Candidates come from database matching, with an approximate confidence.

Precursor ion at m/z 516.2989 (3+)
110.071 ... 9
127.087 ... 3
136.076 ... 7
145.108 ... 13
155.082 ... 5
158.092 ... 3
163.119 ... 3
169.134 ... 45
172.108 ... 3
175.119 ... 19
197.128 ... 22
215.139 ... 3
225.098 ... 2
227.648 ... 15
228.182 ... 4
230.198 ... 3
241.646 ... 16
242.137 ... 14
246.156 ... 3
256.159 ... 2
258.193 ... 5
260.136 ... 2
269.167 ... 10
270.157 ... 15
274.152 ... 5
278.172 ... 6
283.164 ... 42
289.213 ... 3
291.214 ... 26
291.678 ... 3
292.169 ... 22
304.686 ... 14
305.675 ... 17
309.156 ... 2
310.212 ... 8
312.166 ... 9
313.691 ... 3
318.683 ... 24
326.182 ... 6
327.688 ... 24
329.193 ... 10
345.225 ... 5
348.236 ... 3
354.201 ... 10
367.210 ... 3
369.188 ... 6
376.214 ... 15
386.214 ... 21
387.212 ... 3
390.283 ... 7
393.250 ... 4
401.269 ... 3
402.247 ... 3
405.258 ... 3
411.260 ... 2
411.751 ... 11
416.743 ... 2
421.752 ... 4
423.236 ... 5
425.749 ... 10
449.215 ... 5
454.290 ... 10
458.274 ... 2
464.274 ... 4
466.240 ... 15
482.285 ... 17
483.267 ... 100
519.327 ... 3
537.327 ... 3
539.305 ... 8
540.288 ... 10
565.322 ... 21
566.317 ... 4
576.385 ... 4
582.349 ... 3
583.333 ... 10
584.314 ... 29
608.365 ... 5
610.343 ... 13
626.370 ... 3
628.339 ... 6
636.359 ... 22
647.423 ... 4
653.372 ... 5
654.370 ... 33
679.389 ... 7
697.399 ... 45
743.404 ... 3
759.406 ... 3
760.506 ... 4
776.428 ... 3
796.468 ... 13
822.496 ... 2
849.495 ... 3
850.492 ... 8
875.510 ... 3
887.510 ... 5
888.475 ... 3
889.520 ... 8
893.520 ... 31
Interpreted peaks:
| m/z | ion |
|---|---|
| 110.071 | imm(H) |
| 127.087 | internal-PG-CO |
| 145.108 | whole tag |
| 155.082 | internal-PG |
| 158.092 | y1-NH3 |
| 169.134 | internal-PV-CO |
| 175.119 | y1 |
| 197.128 | internal-PV |
| 215.139 | internal-LT |
| 225.098 | internal-SH |
| 230.198 | a1 |
| 241.646 | b3++ |
| 242.137 | y5++ |
| 258.193 | b1 |
| 283.164 | b4-H2O++ |
| 292.169 | b4++ |
| 309.156 | internal-PGPG |
| 310.212 | internal-PVL |
| 312.166 | y3-NH3 |
| 318.683 | b5-H2O++ |
| 327.688 | b5++ |
| 329.193 | y3 |
| 345.225 | b2 |
| 367.210 | b6-H2O++ |
| 369.188 | y4-NH3 |
| 376.214 | b6++ |
| 386.214 | y4 |
| 411.260 | internal-PVLT |
| 416.743 | b7-H2O++ |
| 425.749 | b7++ |
| 454.290 | a3 |
| 464.274 | b3-H2O |
| 466.240 | y5-NH3 |
| 482.285 | b3 |
| 483.267 | y5 |
| 565.322 | b4-H2O |
| 583.333 | b4 |
| 584.314 | y6 |
| 626.370 | a5 |
| 636.359 | b5-H2O |
| 654.370 | b5 |
| 679.389 | y7-H2O |
| 697.399 | y7 |
| 796.468 | y8 |
| 822.496 | a7 |
| 850.492 | b7 |
| 875.510 | y9-H2O |
| 893.520 | y9 |
Peptide call: [iTRAQ4plex]-LSHTAPVLTPGPGR
Confidence: very strong
Mods: an iTRAQ 4-plex tag on the N-terminus | Formula: C66[13C]3H115N20[15N]O19 | Calculated monoisotopic mass: 1545.8749 Da | Share of listed intensity explained: 70% | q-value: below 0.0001 | Protein match: Ciliary microtubule associated protein 1B (Cimap1b, Q5M8M2)

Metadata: Source organism: Mus musculus. Recorded for this sample: material: sperm; itraq mix: Cmtm4 knockout and wild type. Cleavage enzyme: trypsin. MS used: Q Exactive.